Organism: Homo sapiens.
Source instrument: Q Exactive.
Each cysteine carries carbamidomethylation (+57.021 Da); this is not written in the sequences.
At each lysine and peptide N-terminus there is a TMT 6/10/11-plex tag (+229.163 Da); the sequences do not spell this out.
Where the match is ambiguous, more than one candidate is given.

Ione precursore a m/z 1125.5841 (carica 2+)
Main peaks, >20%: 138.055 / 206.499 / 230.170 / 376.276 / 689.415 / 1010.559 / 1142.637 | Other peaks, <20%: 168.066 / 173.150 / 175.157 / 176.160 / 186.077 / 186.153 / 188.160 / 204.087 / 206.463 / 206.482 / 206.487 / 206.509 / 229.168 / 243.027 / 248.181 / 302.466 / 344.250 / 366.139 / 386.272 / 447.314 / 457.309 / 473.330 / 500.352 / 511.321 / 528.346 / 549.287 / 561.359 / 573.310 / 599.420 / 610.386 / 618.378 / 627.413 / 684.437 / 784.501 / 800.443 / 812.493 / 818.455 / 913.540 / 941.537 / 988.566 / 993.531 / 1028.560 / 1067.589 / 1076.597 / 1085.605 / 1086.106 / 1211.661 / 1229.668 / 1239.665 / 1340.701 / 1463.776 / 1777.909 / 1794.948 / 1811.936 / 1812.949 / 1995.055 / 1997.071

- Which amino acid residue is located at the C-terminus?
  It is lysine (K).

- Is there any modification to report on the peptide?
  Yes, the peptide is modified: phosphorylation on S8.

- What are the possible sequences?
  RAAVGQES(ph)PGGLEAGNAK, very high, 99%

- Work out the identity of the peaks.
  376.276 y1
447.314 y2
561.359 y3
618.378 y4
689.415 y5
818.455 y6
988.566 y8
1142.637 y10
386.272 b1
457.309 b2
528.346 b3
627.413 b4
684.437 b5
812.493 b6
941.537 b7
800.443 y6-H2O
1028.560 y9-NH3
1211.661 y11-H3PO4
1340.701 y12-H3PO4
511.321 b3-NH3
610.386 b4-NH3
1010.559 b8-H3PO4
1463.776 b13-H3PO4
500.352 a3
599.420 a4
784.501 a6
913.540 a7
1076.597 precursor-H3PO4^2
230.170 whole tag